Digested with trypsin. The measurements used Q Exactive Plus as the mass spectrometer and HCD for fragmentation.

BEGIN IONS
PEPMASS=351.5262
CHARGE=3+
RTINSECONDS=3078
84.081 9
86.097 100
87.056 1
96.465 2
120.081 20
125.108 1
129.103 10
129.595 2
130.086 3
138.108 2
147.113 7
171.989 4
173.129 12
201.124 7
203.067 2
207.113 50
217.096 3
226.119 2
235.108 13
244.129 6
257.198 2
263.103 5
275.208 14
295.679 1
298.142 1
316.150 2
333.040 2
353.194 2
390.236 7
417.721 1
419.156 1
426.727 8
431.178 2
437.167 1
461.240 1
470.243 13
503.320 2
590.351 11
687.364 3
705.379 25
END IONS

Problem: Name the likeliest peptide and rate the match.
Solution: LSFDSIDKK
Reliability: 99%

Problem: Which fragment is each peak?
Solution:
147.113  y1 +K
275.208  y2 +K
138.108  y2^2+
390.236  y3 +D
503.320  y4 +I
590.351  y5 +S
295.679  y5^2+
705.379  y6 +D
353.194  y6^2+
426.727  y7^2+ +F
470.243  y8^2+ +S
201.124  b2 +LS
129.103  y1-H2O
130.086  y1-NH3
257.198  y2-H2O
129.595  y2-NH3^2+
687.364  y6-H2O
417.721  y7-H2O^2+
461.240  y8-H2O^2+
173.129  a2
203.067  DS internal
207.113  SF-CO internal
217.096  SF-H2O internal
235.108  SF internal
244.129  DK internal
263.103  FD internal
298.142  DSI-H2O internal
316.150  DSI internal
431.178  DSID internal
437.167  SFDS internal
84.081  immonium K-NH3
86.097  immonium L/I
120.081  immonium F